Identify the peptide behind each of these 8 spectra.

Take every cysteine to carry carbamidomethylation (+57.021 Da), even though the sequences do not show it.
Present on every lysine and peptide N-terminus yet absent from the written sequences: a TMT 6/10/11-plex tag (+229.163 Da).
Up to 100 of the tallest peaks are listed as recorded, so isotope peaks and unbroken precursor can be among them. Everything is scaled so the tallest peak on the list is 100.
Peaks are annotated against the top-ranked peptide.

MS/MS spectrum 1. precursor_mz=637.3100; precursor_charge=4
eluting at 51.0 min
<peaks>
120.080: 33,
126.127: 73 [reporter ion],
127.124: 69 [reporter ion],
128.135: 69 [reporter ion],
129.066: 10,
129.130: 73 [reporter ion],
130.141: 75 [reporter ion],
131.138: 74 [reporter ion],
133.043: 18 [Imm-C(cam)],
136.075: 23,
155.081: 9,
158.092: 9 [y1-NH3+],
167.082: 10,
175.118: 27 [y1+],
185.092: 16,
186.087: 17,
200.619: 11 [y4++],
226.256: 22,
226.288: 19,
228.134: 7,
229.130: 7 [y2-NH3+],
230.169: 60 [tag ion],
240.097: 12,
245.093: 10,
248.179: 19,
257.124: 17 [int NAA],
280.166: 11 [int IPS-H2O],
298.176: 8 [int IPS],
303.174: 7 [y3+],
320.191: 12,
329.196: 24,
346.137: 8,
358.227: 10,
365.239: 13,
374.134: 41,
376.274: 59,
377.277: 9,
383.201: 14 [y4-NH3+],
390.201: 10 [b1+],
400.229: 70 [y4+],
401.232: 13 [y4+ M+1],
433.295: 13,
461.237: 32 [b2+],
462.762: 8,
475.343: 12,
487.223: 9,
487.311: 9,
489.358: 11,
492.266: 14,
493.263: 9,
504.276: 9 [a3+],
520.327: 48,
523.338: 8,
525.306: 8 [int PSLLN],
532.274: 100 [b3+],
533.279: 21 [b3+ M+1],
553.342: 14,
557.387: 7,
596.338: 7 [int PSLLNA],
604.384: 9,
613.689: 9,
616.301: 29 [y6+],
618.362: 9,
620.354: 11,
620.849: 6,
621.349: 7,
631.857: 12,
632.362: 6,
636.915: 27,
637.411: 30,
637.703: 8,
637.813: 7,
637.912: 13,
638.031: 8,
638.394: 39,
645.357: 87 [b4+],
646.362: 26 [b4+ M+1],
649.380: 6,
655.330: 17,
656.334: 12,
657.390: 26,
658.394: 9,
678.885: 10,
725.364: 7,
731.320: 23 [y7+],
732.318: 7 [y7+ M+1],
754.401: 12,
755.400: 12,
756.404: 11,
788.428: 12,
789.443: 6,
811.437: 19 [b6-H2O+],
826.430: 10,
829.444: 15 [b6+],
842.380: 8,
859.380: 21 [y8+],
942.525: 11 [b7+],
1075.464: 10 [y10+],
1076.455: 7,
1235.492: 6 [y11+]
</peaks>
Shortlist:
1) CAAIPSLLNAACSEQDSEPGAR, confident
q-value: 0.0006
Protein's organism: Homo sapiens

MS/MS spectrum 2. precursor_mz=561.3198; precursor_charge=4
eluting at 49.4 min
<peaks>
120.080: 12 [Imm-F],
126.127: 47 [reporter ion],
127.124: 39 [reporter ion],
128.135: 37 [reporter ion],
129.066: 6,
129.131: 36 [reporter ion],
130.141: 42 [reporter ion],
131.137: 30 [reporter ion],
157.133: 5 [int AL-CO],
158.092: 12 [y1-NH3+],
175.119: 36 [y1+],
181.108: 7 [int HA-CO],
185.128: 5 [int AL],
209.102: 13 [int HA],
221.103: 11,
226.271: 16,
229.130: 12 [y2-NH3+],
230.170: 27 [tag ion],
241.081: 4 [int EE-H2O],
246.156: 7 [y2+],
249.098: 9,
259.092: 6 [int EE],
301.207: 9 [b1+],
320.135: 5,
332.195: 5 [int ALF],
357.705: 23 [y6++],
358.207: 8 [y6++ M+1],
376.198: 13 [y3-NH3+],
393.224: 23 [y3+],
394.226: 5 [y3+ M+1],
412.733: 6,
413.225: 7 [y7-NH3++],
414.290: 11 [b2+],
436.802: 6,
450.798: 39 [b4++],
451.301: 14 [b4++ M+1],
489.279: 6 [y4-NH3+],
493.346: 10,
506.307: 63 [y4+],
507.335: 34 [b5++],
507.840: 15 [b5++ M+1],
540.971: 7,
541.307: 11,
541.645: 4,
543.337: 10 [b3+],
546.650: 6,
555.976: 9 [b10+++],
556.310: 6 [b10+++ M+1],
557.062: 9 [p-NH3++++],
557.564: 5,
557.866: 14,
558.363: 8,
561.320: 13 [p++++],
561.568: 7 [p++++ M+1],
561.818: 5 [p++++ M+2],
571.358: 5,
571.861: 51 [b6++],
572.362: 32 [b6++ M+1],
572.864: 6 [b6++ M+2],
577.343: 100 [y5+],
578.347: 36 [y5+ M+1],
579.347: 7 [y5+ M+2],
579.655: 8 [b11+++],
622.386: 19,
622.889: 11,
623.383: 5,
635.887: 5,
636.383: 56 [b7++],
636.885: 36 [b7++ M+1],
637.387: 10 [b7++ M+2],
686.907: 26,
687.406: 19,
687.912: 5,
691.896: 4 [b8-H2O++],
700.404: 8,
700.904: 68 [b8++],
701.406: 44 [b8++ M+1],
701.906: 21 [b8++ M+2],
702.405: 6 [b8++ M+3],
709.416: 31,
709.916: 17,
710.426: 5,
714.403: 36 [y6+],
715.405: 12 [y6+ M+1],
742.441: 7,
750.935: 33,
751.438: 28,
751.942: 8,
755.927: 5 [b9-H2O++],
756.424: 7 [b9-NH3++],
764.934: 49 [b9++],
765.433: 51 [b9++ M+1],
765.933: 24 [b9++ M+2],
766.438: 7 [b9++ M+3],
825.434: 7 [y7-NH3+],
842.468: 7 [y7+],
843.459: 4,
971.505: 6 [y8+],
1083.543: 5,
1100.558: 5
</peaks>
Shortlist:
1) AIEKLEEEQHALFAR, confident
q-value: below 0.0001
Protein's organism: Homo sapiens

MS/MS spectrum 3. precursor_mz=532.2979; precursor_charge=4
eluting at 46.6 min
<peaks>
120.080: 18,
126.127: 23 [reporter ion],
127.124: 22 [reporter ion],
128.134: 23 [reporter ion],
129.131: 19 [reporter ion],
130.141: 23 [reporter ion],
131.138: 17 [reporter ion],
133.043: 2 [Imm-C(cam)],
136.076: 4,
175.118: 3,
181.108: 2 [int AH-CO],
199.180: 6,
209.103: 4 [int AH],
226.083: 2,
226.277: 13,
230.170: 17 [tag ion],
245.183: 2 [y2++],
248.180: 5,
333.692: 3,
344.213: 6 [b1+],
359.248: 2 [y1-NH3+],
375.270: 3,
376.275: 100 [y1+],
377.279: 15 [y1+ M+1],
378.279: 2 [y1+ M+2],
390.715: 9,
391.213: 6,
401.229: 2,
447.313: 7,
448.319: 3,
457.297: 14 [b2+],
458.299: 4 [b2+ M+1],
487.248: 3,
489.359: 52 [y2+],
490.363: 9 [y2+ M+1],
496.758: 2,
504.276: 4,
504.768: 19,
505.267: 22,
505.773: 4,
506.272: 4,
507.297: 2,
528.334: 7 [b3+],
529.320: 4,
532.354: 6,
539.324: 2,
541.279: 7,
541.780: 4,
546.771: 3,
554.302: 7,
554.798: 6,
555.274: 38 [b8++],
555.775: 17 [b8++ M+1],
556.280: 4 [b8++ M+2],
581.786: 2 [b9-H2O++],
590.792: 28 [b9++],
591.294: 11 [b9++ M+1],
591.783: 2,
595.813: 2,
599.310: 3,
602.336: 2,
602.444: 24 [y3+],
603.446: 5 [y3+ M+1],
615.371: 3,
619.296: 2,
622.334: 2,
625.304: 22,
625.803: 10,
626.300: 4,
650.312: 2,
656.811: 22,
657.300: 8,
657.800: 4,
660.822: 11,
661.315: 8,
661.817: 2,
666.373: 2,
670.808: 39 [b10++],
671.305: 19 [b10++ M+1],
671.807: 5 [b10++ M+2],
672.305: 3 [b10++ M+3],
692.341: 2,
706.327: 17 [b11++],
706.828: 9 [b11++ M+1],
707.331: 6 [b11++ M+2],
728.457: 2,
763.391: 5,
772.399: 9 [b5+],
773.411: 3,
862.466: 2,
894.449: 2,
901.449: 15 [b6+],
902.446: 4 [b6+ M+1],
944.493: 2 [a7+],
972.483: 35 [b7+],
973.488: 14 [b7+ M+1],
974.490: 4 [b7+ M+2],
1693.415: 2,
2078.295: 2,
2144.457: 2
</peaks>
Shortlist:
1) NLAEDEAHACAILIK, confident
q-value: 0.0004
Protein's organism: Homo sapiens

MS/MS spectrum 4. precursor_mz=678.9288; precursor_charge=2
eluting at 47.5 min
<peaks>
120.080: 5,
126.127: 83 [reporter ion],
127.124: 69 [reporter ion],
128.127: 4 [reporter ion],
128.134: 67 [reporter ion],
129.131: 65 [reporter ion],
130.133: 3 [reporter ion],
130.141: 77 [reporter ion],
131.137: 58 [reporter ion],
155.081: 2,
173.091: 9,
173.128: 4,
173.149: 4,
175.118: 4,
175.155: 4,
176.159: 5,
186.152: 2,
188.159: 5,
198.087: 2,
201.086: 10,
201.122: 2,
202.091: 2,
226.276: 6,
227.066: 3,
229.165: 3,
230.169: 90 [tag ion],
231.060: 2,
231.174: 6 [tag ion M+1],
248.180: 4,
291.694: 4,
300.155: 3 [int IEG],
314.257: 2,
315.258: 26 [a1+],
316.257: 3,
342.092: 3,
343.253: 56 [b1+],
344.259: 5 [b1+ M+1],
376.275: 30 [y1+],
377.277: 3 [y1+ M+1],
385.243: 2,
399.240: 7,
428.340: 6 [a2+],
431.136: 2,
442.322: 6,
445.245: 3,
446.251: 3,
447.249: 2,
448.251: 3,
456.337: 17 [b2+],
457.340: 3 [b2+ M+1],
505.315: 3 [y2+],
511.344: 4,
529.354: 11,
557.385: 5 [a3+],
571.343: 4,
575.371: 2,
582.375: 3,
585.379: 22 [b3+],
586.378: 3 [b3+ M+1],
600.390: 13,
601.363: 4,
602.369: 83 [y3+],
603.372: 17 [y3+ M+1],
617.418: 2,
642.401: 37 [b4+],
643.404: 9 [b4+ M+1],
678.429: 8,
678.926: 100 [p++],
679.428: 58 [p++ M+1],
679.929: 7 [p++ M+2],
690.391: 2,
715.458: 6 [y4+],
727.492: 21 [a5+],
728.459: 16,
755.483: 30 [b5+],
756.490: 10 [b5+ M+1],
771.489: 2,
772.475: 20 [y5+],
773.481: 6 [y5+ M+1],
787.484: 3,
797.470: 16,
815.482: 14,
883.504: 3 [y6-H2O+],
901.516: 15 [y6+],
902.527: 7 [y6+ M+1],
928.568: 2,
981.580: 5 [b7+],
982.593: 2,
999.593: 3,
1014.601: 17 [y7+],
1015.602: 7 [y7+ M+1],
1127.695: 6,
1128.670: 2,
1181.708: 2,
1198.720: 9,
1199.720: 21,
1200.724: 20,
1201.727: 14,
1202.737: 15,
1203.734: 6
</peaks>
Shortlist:
1) LIEGLPEK, confident
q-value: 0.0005
Protein's organism: Homo sapiens

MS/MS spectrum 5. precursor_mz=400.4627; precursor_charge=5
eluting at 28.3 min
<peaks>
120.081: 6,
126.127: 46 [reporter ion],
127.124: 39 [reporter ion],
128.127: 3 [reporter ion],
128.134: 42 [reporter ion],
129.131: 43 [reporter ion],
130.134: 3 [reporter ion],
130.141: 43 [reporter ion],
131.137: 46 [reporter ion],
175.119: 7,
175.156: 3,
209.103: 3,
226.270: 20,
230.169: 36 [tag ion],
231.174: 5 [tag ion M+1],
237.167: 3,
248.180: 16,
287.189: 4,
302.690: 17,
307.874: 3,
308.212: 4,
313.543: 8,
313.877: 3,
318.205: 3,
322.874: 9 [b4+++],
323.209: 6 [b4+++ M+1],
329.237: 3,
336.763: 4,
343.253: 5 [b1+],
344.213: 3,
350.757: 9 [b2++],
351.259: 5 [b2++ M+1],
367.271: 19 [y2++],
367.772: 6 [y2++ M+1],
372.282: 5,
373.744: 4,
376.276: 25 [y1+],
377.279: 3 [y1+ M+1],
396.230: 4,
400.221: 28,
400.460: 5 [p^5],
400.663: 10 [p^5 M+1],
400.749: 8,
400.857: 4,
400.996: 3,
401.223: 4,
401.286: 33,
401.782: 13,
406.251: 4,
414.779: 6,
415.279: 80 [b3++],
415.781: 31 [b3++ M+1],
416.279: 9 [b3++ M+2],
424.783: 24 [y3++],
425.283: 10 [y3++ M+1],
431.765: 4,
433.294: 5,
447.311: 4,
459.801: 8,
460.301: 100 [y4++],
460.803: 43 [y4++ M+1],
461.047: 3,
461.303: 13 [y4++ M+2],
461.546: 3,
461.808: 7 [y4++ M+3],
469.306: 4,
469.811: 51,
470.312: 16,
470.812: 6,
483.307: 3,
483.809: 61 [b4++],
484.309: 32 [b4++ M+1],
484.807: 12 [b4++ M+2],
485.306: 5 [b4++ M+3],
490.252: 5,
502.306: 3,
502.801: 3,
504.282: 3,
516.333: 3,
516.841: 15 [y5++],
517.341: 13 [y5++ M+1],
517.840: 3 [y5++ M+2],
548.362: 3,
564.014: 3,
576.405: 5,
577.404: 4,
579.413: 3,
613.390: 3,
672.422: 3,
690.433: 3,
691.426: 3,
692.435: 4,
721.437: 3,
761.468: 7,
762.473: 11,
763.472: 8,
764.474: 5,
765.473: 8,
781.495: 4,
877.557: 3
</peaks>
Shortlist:
1) LKEHIADKK, confident
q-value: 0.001
Protein's organism: Homo sapiens

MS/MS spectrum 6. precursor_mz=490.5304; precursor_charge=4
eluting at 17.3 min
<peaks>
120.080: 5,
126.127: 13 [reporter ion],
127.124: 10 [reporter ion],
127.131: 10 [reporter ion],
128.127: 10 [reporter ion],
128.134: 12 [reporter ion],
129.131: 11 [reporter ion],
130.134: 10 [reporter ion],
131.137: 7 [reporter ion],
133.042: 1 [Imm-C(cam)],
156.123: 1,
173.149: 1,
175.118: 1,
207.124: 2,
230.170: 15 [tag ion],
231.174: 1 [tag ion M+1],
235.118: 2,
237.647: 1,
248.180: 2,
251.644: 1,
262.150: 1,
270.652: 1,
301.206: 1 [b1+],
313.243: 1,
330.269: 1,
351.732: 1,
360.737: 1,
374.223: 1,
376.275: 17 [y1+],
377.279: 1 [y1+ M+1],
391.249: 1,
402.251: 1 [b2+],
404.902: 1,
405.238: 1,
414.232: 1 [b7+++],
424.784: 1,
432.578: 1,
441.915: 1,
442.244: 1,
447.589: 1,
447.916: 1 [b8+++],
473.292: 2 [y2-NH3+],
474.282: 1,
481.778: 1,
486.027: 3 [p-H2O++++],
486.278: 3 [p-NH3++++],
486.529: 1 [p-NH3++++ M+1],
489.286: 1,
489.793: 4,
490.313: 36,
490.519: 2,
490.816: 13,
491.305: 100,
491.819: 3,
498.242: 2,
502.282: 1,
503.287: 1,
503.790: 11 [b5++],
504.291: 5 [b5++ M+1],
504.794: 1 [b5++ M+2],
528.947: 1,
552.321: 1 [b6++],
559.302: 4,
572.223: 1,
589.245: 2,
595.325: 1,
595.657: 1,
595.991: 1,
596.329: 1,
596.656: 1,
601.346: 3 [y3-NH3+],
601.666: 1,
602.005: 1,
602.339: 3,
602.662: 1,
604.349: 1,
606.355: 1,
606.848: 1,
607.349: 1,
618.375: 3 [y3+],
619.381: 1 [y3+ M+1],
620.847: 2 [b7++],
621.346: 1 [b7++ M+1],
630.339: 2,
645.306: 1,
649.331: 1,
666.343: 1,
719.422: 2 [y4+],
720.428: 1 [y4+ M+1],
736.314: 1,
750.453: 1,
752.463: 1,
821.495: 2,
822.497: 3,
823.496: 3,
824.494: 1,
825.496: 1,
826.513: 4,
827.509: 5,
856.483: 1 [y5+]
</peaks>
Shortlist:
1) ATSCKPHTQNK, confident
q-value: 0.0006
Protein's organism: Homo sapiens

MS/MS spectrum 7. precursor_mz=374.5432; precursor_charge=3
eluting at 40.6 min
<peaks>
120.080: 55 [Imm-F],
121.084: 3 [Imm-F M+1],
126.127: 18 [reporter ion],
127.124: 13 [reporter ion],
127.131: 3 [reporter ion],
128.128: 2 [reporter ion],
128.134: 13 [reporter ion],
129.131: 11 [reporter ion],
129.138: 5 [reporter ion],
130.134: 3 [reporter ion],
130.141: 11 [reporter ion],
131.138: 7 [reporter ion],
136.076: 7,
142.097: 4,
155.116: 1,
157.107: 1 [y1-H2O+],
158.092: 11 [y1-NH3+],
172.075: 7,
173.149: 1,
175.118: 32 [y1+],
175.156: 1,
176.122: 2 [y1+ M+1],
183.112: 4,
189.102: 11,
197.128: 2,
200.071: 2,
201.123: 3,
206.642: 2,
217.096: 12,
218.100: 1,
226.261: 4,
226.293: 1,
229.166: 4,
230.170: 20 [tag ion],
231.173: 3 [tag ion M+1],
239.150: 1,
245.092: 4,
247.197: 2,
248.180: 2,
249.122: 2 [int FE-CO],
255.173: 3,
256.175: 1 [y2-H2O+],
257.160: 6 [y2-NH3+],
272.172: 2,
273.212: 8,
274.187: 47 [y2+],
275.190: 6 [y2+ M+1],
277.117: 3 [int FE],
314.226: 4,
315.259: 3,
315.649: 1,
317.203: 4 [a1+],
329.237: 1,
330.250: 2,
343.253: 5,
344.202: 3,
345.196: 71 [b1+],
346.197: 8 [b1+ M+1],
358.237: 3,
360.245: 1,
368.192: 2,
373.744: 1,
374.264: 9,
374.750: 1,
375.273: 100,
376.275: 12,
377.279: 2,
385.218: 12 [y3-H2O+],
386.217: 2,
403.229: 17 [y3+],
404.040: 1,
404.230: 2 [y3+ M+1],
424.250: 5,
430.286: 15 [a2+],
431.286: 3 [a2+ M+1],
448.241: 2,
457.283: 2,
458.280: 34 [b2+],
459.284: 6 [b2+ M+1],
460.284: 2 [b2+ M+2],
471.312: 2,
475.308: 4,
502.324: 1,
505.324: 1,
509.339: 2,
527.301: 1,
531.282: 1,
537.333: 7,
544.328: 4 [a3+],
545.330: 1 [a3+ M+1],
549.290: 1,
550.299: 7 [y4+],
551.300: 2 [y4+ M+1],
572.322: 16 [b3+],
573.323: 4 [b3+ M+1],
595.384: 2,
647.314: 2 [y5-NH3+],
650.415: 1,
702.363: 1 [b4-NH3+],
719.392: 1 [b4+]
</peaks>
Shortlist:
1) DLNFEVR, confident
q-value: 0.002
Protein's organism: Homo sapiens

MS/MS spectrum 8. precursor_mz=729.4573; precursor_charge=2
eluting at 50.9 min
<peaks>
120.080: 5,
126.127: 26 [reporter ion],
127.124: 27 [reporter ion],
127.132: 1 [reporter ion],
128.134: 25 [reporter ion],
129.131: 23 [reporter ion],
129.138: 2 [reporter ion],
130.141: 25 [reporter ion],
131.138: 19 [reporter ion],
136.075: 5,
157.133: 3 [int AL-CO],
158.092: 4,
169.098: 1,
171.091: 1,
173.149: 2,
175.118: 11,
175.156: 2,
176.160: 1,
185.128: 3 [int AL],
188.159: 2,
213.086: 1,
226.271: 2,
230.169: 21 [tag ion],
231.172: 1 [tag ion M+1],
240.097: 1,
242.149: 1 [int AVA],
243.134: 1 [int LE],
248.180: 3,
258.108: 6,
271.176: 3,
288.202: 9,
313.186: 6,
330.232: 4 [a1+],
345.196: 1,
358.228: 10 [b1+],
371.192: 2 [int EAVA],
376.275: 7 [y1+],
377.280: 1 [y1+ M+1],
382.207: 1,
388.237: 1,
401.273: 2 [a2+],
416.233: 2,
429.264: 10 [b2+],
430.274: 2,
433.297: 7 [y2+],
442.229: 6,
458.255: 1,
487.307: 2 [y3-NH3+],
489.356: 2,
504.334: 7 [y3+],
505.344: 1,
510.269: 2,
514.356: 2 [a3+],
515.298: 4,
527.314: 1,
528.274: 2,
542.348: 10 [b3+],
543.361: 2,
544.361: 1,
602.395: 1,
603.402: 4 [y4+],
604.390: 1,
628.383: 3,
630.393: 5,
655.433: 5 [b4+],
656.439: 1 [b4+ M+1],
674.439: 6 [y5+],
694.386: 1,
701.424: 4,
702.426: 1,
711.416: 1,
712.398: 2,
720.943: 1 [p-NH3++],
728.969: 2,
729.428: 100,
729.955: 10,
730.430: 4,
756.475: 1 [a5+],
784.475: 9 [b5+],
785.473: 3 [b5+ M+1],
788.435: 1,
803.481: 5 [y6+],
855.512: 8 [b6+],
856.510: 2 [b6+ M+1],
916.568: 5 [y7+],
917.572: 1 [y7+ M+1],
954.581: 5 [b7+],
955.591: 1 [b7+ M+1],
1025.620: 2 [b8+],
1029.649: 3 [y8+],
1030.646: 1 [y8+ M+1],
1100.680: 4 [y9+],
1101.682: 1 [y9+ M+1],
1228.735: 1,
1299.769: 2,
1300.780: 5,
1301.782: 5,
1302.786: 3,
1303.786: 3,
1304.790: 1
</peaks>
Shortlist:
1) QALLEAVAGK, confident
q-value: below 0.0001
Protein's organism: Homo sapiens

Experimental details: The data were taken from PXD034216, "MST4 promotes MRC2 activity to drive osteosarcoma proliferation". The sample originates from Homo sapiens. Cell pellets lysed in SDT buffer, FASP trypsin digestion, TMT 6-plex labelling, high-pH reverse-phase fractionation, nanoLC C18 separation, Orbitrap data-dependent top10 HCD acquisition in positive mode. Recorded for this sample: strain: SaOS-2; material: osteosarcoma cells; tmt mix: MST4 overexpression and empty vector control, three replicates each. Digestion protease: trypsin. The instrument was Orbitrap Fusion, and the fragmentation method was HCD.